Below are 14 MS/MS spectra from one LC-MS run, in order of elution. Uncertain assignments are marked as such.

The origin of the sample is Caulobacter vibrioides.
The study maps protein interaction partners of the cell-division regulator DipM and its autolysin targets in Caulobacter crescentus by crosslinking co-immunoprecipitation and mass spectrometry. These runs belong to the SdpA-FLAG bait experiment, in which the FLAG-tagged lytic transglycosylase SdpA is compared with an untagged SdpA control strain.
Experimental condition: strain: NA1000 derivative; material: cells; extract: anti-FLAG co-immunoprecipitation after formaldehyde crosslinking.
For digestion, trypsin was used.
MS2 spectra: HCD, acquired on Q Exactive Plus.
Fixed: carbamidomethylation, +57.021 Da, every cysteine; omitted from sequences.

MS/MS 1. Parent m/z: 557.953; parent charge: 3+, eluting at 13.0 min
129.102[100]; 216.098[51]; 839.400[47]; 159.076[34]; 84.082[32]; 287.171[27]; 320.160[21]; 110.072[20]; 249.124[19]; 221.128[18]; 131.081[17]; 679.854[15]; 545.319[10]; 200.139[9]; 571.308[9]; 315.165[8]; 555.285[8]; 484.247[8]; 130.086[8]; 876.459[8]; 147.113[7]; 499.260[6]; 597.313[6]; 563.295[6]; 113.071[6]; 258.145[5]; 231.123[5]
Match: unknown
Neutral mass: 1670.837 Da

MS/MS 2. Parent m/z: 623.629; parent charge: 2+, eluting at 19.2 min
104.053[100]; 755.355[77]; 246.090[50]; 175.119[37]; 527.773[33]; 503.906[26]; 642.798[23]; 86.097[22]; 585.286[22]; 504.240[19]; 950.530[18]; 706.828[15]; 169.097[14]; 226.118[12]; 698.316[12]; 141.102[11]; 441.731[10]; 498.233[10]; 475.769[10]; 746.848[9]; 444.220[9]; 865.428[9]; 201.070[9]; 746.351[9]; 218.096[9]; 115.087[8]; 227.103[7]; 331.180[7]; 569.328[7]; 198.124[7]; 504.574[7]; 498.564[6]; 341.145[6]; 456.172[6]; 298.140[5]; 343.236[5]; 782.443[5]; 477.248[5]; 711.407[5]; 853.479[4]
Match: no peptide assigned
Neutral mass: 1245.243 Da
Part of the spectrum fits: APEPAAAAPEPVK, 2+, precursor 624.33. Ions: b2 169.097, b3 298.140, y3 343.236, y5 569.328, y7 711.407, y8 782.443, y9 853.479, y10 950.530

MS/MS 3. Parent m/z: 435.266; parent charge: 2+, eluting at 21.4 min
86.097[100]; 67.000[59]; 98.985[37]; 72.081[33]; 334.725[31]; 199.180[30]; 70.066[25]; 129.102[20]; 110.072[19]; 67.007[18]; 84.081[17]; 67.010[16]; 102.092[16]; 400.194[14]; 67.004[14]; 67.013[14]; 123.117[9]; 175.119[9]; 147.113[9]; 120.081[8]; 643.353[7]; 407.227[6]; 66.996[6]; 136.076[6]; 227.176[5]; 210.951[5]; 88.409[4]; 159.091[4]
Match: not identified
Neutral mass: 868.517 Da

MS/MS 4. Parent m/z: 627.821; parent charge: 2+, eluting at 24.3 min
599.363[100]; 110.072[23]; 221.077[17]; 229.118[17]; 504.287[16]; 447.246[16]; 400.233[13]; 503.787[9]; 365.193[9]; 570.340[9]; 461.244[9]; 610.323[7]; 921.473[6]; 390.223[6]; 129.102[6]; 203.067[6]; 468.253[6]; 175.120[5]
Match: WTQLQHGQTR
Estimated confidence: 60%
Neutral mass: 1253.627 Da
Ion assignments:
175.120  y1
461.244  y4
110.072  imm H

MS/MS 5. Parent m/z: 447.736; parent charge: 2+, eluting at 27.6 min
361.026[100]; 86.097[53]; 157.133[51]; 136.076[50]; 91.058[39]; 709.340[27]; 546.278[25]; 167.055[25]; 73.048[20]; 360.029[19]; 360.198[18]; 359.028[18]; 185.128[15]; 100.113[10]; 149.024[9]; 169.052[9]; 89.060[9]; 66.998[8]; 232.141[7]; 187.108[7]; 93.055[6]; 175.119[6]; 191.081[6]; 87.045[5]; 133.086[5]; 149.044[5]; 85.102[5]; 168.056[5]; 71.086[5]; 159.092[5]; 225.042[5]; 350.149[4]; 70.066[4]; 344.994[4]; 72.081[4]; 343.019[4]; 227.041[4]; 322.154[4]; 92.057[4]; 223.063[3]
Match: ALYWQGR picked at isotope +1
Estimated confidence: 90%
Mods: none; Neutral mass: 893.457 Da (M+1 peak)
Ion assignments:
175.119  y1
232.141  y2
360.198  y3
546.278  y4
709.340  y5
185.128  b2
157.133  a2
322.154  internal YW-28
350.149  internal YW
86.097  imm L/I
136.076  imm Y
159.092  imm W

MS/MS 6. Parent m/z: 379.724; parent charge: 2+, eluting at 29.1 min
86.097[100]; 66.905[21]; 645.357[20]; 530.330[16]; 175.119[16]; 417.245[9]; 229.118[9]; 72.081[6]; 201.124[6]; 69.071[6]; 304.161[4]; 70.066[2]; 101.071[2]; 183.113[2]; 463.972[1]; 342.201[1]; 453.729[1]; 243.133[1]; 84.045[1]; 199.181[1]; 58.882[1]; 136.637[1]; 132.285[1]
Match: LDALKGAA
Estimated confidence: 35%
Neutral mass: 757.433 Da
Ion assignments:
530.330  y6
645.357  y7
229.118  b2
201.124  a2
86.097  imm L/I

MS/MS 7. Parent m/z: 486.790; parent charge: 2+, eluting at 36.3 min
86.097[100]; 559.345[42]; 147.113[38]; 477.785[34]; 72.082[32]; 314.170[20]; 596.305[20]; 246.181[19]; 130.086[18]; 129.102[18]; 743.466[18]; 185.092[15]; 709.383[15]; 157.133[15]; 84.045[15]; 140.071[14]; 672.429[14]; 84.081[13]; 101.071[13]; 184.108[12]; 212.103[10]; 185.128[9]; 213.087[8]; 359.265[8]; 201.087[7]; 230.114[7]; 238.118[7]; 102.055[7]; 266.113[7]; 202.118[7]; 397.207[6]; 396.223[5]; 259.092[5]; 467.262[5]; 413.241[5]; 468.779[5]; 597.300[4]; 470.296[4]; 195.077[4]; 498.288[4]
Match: IAAIELGGTK
Estimated confidence: 35%
Neutral mass: 971.565 Da
Ion assignments:
147.113  y1
185.128  b2
498.288  b5
129.102  y1-18
130.086  y1-17
157.133  a2
470.296  a5
477.785  prec-18(2+)
314.170  internal AIE
413.241  internal IELG
84.045  imm E-18
84.081  imm K-17
86.097  imm L/I
102.055  imm E

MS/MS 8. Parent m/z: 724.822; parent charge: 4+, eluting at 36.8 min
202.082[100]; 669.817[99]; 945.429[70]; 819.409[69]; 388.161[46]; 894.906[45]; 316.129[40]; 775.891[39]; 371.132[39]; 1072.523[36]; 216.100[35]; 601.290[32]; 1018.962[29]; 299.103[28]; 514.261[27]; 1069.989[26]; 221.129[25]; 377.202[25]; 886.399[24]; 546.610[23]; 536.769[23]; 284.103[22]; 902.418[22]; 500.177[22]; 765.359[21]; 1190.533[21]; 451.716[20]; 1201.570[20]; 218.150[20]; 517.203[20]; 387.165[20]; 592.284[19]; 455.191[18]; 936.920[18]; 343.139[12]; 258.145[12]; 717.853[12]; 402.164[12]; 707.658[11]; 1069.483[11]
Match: no peptide assigned
Neutral mass: 2895.259 Da

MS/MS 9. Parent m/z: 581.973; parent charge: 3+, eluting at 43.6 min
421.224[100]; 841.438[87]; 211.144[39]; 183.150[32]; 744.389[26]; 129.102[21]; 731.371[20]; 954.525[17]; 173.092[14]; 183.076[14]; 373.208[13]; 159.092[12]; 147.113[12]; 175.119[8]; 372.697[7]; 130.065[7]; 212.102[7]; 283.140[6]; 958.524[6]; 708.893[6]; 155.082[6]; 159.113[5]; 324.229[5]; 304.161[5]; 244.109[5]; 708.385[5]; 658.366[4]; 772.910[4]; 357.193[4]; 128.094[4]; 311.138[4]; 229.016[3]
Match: no confident match
Neutral mass: 1742.897 Da

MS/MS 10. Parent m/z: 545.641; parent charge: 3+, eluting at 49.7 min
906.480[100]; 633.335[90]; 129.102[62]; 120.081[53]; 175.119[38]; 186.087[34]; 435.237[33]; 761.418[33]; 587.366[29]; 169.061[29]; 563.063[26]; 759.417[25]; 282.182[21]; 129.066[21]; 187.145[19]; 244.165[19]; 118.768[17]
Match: unassigned
Neutral mass: 1633.901 Da

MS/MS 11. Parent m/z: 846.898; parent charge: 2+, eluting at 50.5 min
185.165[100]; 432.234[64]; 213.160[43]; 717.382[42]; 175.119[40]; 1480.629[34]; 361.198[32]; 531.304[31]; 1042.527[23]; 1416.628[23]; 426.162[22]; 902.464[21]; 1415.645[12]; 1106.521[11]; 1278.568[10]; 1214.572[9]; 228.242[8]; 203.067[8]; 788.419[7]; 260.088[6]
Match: unknown
Neutral mass: 1691.781 Da

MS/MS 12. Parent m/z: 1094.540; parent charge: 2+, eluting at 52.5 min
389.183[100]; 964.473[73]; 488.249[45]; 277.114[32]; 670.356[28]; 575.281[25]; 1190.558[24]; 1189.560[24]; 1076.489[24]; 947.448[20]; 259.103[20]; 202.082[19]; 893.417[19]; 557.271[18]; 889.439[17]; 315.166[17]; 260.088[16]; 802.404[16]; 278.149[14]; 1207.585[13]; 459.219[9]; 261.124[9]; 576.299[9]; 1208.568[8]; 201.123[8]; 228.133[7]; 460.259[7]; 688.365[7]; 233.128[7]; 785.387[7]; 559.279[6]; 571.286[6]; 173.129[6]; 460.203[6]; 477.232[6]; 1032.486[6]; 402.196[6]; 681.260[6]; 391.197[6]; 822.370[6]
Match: no peptide assigned
Neutral mass: 2187.065 Da

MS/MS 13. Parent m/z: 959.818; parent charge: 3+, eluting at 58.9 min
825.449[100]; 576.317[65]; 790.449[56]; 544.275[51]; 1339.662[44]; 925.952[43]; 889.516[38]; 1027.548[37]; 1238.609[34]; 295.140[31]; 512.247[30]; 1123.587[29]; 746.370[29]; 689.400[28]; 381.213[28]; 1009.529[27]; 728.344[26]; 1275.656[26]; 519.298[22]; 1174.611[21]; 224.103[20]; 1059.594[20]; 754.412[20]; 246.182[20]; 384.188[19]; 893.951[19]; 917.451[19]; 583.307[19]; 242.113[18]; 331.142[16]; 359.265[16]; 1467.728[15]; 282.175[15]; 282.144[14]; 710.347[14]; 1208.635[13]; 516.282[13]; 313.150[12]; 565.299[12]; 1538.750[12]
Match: no peptide assigned
Neutral mass: 2876.432 Da

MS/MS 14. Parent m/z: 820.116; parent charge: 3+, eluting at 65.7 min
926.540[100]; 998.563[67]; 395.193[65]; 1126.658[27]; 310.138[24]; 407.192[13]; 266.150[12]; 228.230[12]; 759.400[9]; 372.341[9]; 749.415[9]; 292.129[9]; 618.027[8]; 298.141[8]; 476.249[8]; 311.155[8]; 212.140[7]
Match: no peptide assigned
Neutral mass: 2457.326 Da